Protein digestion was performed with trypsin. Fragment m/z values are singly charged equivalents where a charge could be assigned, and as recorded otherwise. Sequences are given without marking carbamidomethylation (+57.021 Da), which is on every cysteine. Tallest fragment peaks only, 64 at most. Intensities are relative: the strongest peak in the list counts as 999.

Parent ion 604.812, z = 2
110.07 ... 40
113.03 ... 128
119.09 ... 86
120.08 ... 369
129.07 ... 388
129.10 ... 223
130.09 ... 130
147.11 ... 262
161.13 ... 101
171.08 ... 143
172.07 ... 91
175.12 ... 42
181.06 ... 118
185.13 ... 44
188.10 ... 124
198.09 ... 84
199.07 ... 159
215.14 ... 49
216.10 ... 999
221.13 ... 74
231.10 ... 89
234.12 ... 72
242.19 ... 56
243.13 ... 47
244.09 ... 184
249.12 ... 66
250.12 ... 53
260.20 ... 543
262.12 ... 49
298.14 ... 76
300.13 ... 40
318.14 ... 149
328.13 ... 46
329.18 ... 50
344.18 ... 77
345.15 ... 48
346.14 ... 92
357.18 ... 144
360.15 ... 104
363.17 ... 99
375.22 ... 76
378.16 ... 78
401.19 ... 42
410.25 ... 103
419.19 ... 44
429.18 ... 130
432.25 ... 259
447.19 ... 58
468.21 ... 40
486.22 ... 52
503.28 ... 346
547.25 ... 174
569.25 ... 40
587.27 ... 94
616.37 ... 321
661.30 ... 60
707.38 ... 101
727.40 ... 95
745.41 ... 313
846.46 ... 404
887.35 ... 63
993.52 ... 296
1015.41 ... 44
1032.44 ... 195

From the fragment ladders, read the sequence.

The precursor at m/z 604.812, charge 2+, has a neutral mass of 1207.609 Da.

y fragments, read from the C-terminus, starting with one water and one proton (19.018):
y1 147.11: +128.09 = K
y2 260.20: +113.09 = L/I
y3 375.22: +115.02 = D
y4 432.25: +57.03 = G
y5 503.28: +71.03 = A
y6 616.37: +113.09 = L/I
y7 745.41: +129.04 = E
y8 846.46: +101.05 = T
y9 993.52: +147.06 = F
Last y ion to whole peptide (MH+): 215.10 = a mass that would fit N + T, or Q + S

b series, read from the N-terminus, beginning at a proton (1.007):
b2 216.10: +215.09 = a mass that would fit N + T, or Q + S
b3 363.17: +147.07 = F

So far the sequence reads (215.09 Da)FTELAGDLK, with masses in place of the unread parts. L stands for leucine or isoleucine, which have the same mass.

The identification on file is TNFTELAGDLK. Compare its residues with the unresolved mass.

215.09 = TN (calculated 215.091)
Total: 1207.608 Da calculated, 1207.609 Da from the precursor.

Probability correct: 99%
Marked peaks: 120.08 -> immonium F | 129.07 -> internal-AG | 129.10 -> y1-18 | 130.09 -> y1-17 | 147.11 -> y1 | 185.13 -> internal-LA | 188.10 -> a2 | 198.09 -> b2-18 | 199.07 -> b2-17 | 215.14 -> internal-EL-28 | 216.10 -> b2 | 221.13 -> internal-FT-28 | 231.10 -> internal-TE | 234.12 -> internal-NF-28 | 242.19 -> y2-18 | 243.13 -> internal-EL | 244.09 -> internal-AGD | 249.12 -> internal-FT | 260.20 -> y2 | 262.12 -> internal-NF | 344.18 -> internal-TEL | 345.15 -> b3-18 | 346.14 -> b3-17 | 357.18 -> internal-LAGD | 360.15 -> internal-FTE-18 | 363.17 -> b3 | 375.22 -> y3 | 378.16 -> internal-FTE | 432.25 -> y4 | 447.19 -> b4-17 | 503.28 -> y5 | 616.37 -> y6 | 727.40 -> y7-18 | 745.41 -> y7 | 846.46 -> y8 | 993.52 -> y9